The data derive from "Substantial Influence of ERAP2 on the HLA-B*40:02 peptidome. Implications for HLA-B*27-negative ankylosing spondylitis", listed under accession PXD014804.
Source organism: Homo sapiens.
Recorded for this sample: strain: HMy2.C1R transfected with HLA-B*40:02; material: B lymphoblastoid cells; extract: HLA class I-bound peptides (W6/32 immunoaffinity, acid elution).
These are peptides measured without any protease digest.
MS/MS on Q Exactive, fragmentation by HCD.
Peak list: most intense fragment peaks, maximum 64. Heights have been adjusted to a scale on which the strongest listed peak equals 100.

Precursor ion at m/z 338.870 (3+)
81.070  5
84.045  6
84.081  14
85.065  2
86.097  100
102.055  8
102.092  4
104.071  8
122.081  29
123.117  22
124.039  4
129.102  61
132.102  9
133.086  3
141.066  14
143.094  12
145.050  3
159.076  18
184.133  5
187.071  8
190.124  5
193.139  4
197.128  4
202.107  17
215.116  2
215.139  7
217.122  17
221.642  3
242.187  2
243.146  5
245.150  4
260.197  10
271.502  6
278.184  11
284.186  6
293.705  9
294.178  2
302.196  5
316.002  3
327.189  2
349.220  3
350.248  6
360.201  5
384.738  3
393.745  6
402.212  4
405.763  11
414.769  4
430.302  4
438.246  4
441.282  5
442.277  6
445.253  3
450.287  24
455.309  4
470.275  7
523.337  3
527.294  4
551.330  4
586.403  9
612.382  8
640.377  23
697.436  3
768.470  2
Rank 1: GEELGRLKL
Match probability: 99%
Chemical formula: C44H79N13O14
Calculated monoisotopic mass: 1013.5869 Da
Matched intensity: 35%
Protein: 26S proteasome non-ATPase regulatory subunit 8 (PSMD8, P48556)
Position in protein: 113-121
Organism: Homo sapiens
Measured neutral mass: 1013.588 Da
Matched peaks: 84.05 = imm(E-18); 84.08 = imm(K-17); 86.10 = imm(L/I); 102.06 = imm(E); 132.10 = y1; 159.08 = a2; 187.07 = b2; 242.19 = y2-18; 260.20 = y2; 293.71 = y5(2+); 350.25 = y6(2+); 405.76 = y7-18(2+); 414.77 = y7(2+); 455.31 = internal-GRLK; 586.40 = y5